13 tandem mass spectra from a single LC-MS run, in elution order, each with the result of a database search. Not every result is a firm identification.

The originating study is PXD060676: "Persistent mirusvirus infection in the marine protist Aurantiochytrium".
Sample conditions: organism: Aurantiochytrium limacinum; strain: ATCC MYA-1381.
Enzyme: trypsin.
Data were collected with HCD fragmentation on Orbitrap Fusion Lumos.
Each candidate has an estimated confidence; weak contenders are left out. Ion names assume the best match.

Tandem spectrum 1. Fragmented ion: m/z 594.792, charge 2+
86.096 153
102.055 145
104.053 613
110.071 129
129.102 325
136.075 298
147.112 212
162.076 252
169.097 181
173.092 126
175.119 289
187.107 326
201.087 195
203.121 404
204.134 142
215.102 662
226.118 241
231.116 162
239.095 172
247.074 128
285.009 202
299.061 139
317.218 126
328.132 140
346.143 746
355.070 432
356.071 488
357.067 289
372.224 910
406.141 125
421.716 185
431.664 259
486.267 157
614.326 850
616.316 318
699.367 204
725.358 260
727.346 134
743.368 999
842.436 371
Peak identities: 743.368 is y7 | 372.224 is y3 | 614.326 is y6 | 346.143 is b3 | 215.102 is b2 | 104.053 is imm(M) | 203.121 is internal MV-28 | 842.436 is y8 | 187.107 is a2 | 129.102 is y1-18 | 725.358 is y7-18 | 226.118 is internal PQ | 147.112 is y1 | 231.116 is internal MV | 486.267 is y4 | 102.055 is imm(E) | 328.132 is b3-18 | 247.074 is internal DM
Likeliest peptide: VDMVEGANPQK via the M+1 peak (99%)
Modifications: none | Formula: C49H82N14O18S | Monoisotopic mass: 1186.5652 Da | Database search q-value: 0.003 | Observed mass: 1187.569 Da (M+1 peak)

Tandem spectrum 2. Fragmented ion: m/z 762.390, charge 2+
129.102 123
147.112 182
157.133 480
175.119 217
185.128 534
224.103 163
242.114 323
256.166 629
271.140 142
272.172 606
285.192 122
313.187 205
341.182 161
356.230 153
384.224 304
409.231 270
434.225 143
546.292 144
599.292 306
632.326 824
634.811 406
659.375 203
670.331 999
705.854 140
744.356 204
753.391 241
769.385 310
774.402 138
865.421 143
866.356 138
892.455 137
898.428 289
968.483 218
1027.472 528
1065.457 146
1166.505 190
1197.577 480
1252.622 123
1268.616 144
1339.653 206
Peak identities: 670.331 is y12^2 | 272.172 is y2 | 185.128 is b2 | 157.133 is a2 | 409.231 is y3 | 753.391 is precursor-18^2 | 968.483 is y8 | 175.119 is y1 | 1339.653 is y12 | 659.375 is y5 | 546.292 is y4 | 865.421 is b9 | 705.854 is y13^2 | 774.402 is y6 | 1252.622 is b12
Likeliest peptide: IANGSLGHDIHHPR (90%)
Modifications: none | Formula: C65H102N24O19 | Monoisotopic mass: 1522.7753 Da | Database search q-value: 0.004 | Observed mass: 1522.765 Da

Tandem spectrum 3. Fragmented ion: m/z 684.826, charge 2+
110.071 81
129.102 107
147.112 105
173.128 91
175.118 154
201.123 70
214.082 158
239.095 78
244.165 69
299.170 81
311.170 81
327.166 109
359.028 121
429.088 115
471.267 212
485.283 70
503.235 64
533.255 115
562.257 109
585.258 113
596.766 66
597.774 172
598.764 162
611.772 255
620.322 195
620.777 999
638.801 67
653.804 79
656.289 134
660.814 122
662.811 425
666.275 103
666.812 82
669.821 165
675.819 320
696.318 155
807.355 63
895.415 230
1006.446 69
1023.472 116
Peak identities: 895.415 is y7 | 214.082 is b3-18 | 696.318 is y5 | 1023.472 is y8 | 533.255 is y4 | 327.166 is b4-18 | 129.102 is y1-18 | 147.112 is y1 | 1006.446 is y8-17 | 503.235 is y8-18^2 | 807.355 is y6-17
Likeliest peptide: GSSLQAQYEQEK via the M+1 peak (90%)
Modifications: none | Formula: C57H90N16O23 | Monoisotopic mass: 1366.6365 Da | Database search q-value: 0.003 | Observed mass: 1367.637 Da (M+1 peak)

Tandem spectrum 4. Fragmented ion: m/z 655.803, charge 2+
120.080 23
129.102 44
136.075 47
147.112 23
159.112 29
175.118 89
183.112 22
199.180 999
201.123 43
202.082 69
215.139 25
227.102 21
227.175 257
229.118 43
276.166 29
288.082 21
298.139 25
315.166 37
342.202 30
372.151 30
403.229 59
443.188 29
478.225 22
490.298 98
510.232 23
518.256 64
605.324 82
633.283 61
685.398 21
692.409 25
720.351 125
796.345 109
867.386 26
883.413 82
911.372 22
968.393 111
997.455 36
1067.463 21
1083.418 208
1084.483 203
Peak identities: 175.118 is y1 | 202.082 is b2 | 315.166 is b3 | 276.166 is y2 | 867.386 is y7 | 298.139 is b3-17 | 510.232 is y4
Likeliest peptide: NSLQEDLSM(ox)TR via the M+1 peak (60%) / NSLQ(deam)EDLSM(ox)TR (10%) / another sequence or form (30%)
A deamidated peptide is hard to tell from a heavier isotope of the unmodified one.
Observed mass: 1309.591 Da (M+1 peak)

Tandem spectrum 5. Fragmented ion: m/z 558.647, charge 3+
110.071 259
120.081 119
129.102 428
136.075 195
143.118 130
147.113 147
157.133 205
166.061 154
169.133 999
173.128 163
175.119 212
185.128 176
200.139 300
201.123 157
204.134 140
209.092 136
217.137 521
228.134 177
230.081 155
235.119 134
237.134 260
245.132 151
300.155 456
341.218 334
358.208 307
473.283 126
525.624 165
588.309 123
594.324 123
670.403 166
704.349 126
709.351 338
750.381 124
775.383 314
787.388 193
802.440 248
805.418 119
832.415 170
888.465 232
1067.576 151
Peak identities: 237.134 is b2 | 110.071 is imm(H) | 175.119 is y1 | 136.075 is imm(Y) | 670.403 is y5 | 525.624 is y12^3 | 1067.576 is y8
Likeliest peptide: VHEIKPYHLWPVR (50%) / LGGLVRPPPPTTPEDK (15%) / another sequence or form (35%)
More than one peptide fits the precursor and some of the fragments.
Observed mass: 1672.919 Da

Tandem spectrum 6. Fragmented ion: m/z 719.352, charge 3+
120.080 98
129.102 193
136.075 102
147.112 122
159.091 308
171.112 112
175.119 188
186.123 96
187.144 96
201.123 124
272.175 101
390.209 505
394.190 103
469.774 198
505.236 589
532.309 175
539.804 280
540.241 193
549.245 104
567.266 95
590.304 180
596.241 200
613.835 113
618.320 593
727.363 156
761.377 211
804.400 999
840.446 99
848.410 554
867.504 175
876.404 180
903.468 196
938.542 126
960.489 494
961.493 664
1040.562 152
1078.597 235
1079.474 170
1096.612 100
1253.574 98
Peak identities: 804.400 is y7 | 618.320 is y6 | 505.236 is y5 | 848.410 is y17-17^2 | 390.209 is y4 | 960.489 is y9 | 159.091 is imm(W) | 903.468 is y8 | 540.241 is b12-18^2 | 175.119 is y1 | 1079.474 is b12-18 | 201.123 is internal TV | 171.112 is b2 | 549.245 is b12^2 | 394.190 is y7-17^2 | 1253.574 is b14
Likeliest peptide: VASEGGHGD(me)TATVGVWIDAGSR (25%) / VASE(me)GGHGDTATVGVWIDAGSR (15%) / another sequence or form (60%)
The doubt is over which residue is modified.
Observed mass: 2155.034 Da

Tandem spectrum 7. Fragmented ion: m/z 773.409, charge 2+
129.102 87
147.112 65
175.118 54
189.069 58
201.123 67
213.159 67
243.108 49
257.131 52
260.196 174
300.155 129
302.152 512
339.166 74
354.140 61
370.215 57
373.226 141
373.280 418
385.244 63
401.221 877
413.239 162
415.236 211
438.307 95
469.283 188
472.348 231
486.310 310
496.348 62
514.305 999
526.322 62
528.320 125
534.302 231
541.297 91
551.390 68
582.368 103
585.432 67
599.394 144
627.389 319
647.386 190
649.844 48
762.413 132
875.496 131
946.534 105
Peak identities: 534.302 is y4 | 647.386 is y5 | 762.413 is y6 | 875.496 is y7 | 946.534 is y8 | 339.166 is b3-18 | 201.123 is a2 | 175.118 is y1 | 649.844 is y11-18^2
Likeliest peptide: EVQNQALDLPVYR via the M+1 peak (90%)
Modifications: none | Formula: C68H109N19O22 | Monoisotopic mass: 1543.7995 Da | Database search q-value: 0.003 | Observed mass: 1544.803 Da (M+1 peak)

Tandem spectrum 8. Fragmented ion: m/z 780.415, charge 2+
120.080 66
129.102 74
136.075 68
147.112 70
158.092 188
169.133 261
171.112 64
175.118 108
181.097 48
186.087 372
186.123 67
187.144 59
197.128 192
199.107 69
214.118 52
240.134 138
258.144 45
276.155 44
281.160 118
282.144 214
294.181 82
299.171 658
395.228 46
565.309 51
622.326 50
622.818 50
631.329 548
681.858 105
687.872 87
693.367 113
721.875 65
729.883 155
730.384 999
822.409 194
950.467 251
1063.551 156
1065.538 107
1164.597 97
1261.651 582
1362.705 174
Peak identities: 730.384 is y13^2 | 169.133 is a2 | 282.144 is internal PPS | 197.128 is b2 | 1362.705 is y12 | 1065.538 is y9 | 681.858 is y12^2 | 294.181 is b3 | 129.102 is y1-18 | 147.112 is y1 | 120.080 is imm(F) | 721.875 is y13-17^2 | 395.228 is internal PPSI | 258.144 is y2-18 | 276.155 is y2
Likeliest peptide: VPPSIAQFNN(deam)TLEK via the M+1 peak (25%) / VPPSIAQFN(deam)NTLEK via the M+1 peak (25%) / VPPSIAQ(deam)FNNTLEK via the M+1 peak (10%) / another sequence or form (40%)
Observed mass: 1558.815 Da (M+1 peak)

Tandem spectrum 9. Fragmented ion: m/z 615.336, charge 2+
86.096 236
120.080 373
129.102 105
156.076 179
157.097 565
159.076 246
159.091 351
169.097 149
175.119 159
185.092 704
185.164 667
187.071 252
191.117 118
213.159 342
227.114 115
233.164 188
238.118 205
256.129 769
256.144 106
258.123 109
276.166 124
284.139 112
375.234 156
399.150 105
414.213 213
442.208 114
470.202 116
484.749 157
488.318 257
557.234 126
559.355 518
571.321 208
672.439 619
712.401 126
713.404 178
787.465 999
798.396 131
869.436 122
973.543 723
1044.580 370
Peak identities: 787.465 is y7 | 256.129 is b3 | 973.543 is y8 | 185.092 is b2 | 185.164 is internal LV-28 | 672.439 is y6 | 157.097 is a2 | 559.355 is y5 | 1044.580 is y9 | 159.091 is imm(W) | 213.159 is internal LV | 488.318 is y4 | 86.096 is imm(L/I) | 414.213 is a4 | 571.321 is y10^2 | 238.118 is b3-18 | 175.119 is y1 | 375.234 is y3 | 169.097 is internal PA | 557.234 is b5 | 276.166 is y2 | 470.202 is internal PAWD | 442.208 is b4 | 258.123 is internal AW
Likeliest peptide: SPAWDLALVTR via the M+1 peak (90%)
Modifications: none | Formula: C56H89N15O16 | Monoisotopic mass: 1227.6612 Da | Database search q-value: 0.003 | Observed mass: 1228.657 Da (M+1 peak)

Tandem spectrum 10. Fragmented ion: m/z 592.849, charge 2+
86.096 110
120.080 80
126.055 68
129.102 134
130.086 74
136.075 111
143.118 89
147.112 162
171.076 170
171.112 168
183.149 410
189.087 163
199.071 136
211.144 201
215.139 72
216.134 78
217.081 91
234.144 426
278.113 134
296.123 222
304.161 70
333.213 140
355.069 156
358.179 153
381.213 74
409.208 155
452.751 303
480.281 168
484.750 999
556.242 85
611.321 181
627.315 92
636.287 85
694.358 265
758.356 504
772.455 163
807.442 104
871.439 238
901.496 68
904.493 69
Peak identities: 171.112 is b2 | 772.455 is y7 | 147.112 is y1 | 129.102 is y1-18 | 86.096 is imm(L/I) | 143.118 is a2 | 130.086 is y1-17 | 901.496 is y8
Likeliest peptide: VALEGLDNILK (85%) / another sequence or form (15%)
Modifications: none | Formula: C53H93N13O17 | Monoisotopic mass: 1183.6812 Da | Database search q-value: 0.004 | Observed mass: 1183.683 Da

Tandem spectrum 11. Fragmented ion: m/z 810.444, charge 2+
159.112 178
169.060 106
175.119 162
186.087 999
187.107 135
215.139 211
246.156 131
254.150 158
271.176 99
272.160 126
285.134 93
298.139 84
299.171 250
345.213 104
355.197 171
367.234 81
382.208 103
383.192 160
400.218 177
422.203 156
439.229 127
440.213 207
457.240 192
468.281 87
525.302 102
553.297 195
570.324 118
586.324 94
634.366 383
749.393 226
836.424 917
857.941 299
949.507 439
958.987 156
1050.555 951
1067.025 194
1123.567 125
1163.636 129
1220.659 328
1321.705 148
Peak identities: none made
Likeliest peptide: unassigned
Observed mass: 1618.873 Da

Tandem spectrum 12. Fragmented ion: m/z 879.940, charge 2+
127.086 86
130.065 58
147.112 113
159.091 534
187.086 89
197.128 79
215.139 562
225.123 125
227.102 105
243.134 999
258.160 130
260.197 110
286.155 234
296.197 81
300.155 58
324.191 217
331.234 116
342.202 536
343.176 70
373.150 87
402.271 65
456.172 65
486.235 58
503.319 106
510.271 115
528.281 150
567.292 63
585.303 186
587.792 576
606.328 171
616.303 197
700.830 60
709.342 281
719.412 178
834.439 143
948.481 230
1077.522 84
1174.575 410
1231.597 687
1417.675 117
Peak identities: none made
Likeliest peptide: no reliable match
Observed mass: 1757.865 Da

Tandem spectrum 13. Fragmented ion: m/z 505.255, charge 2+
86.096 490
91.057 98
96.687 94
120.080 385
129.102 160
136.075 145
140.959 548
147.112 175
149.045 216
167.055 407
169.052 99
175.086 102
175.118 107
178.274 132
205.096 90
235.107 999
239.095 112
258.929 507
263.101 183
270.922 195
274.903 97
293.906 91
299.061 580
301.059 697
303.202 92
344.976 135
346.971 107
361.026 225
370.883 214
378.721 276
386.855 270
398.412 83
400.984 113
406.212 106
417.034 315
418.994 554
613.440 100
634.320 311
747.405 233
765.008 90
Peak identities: 235.107 is a2 | 86.096 is imm(L/I) | 120.080 is imm(F) | 634.320 is y6 | 747.405 is y7 | 263.101 is b2 | 147.112 is y1 | 129.102 is y1-18 | 406.212 is y4 | 303.202 is y3
Likeliest peptide: DFLDLCGVK (80%) / another sequence or form (20%)
Observed mass: 1008.495 Da